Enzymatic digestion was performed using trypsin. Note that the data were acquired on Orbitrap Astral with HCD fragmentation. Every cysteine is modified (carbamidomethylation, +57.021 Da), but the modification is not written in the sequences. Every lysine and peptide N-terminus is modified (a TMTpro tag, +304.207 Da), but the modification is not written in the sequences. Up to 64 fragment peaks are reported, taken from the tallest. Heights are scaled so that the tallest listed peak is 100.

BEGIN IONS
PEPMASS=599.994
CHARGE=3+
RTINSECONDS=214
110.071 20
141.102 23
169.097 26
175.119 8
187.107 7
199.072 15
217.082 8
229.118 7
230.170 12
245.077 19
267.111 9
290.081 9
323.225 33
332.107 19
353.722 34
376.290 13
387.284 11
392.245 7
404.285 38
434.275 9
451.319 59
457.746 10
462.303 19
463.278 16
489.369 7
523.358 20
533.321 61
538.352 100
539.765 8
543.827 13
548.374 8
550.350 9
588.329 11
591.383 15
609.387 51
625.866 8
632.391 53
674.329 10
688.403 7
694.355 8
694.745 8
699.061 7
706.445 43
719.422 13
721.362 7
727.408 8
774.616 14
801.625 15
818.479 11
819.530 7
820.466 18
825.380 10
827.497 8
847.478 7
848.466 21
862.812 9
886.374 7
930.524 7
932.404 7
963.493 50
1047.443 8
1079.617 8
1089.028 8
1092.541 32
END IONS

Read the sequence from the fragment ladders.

In neutral form, the 3+ precursor at m/z 599.994 has a mass of 1796.960 Da.

y series read C-terminus first; origin at water plus a proton (19.018):
y1 451.319: +432.301 = K(+304.21)
y2 538.352: +87.033 = S
y3 609.387: +71.035 = A
y4 706.445: +97.058 = P
Taking the last y ion from MH+ leaves 1091.52 = an unassigned stretch

The b ladder begins at 1.007 (a proton) and is read from the N-terminus:
b1 404.285: +403.278 = V with the terminal +304.21
b2 533.321: +129.036 = E
b3 632.391: +99.070 = V
b4 719.422: +87.031 = S
b5 848.466: +129.044 = E
b6 963.493: +115.027 = D
b7 1092.541: +129.048 = E

Matched to VEVSEDEPASK, 1796.965 Da calc.

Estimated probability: 99%
Fragment ions: 141.102 [internal PA-CO] | 169.097 [internal PA] | 187.107 [internal VS] | 199.072 [internal SE-H2O] | 217.082 [internal SE] | 229.118 [internal EV] | 245.077 [internal ED] | 332.107 [internal SED] | 353.722 [y4++] | 376.290 [a1+] | 404.285 [b1+] | 451.319 [y1+] | 533.321 [b2+] | 538.352 [y2+] | 591.383 [y3-H2O+] | 609.387 [y3+] | 632.391 [b3+] | 706.445 [y4+] | 719.422 [b4+] | 820.466 [a5+] | 848.466 [b5+] | 963.493 [b6+] | 1092.541 [b7+]